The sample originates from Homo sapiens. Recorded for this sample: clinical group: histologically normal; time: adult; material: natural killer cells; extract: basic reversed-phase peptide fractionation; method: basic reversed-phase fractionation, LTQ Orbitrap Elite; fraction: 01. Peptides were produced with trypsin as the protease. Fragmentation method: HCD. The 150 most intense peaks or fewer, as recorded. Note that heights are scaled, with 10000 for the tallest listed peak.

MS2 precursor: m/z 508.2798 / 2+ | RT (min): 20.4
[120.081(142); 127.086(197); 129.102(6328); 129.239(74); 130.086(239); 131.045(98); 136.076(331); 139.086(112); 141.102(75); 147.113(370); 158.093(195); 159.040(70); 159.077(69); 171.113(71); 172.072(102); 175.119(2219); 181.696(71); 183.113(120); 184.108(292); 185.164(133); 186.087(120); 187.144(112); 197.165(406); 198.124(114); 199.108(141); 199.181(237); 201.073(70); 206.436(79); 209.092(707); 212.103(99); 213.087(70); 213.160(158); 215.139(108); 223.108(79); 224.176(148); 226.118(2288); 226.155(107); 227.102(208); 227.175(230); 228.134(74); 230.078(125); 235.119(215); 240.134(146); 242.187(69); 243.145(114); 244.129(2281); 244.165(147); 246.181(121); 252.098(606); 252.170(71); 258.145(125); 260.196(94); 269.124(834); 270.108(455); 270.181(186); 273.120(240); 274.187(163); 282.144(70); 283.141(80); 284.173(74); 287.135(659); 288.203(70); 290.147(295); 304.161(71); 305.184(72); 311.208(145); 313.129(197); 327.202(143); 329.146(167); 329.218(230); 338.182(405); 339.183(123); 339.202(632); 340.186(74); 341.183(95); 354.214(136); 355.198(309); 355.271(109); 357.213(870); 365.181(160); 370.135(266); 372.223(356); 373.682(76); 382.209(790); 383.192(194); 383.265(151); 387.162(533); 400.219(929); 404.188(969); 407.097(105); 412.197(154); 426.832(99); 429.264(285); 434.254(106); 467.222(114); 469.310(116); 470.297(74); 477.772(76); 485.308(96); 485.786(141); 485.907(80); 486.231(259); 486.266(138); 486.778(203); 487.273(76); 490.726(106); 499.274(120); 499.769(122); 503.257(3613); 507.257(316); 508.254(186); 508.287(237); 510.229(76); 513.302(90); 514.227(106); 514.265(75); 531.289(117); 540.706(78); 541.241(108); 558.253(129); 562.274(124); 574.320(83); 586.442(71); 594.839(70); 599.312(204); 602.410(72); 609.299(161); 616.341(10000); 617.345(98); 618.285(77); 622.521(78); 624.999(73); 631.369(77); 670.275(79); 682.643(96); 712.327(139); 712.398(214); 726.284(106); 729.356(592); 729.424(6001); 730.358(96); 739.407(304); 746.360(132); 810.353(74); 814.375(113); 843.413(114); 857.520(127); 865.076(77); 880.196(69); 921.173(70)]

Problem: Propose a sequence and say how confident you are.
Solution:
1. [Carbamyl]-DKIIVNDR, probability 99%

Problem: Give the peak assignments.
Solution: 616.341 -> y5, 729.424 -> y6, 503.257 -> y4, 175.119 -> y1, 404.188 -> y3, 400.219 -> b3, 269.124 -> b2-18, 382.209 -> b3-18, 287.135 -> b2, 387.162 -> y3-17, 270.108 -> b2-17, 372.223 -> a3, 355.198 -> b6-17(2+), 290.147 -> y2, 429.264 -> y7(2+), 486.231 -> y4-17, 273.120 -> y2-17, 199.181 -> internal II-28, 227.175 -> internal II, 712.398 -> y6-17, 599.312 -> y5-17, 158.093 -> y1-17, 383.192 -> b3-17, 329.146 -> internal VND, 213.160 -> internal IV, 327.202 -> internal IVN, 185.164 -> internal IV-28, 857.520 -> y7, 230.078 -> internal ND, 499.769 -> p-17(2+), 499.274 -> p-18(2+), 355.271 -> internal KII, 131.045 -> a1, 617.345 -> y5 isotope, 485.308 -> a4, 513.302 -> b4, 159.040 -> b1, 242.187 -> internal KI

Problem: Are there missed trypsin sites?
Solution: No cut occurred after K2, so the count is 1.

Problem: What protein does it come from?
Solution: RNA-splicing ligase RtcB homolog (RTCB, Q9Y3I0), residues 284 to 291.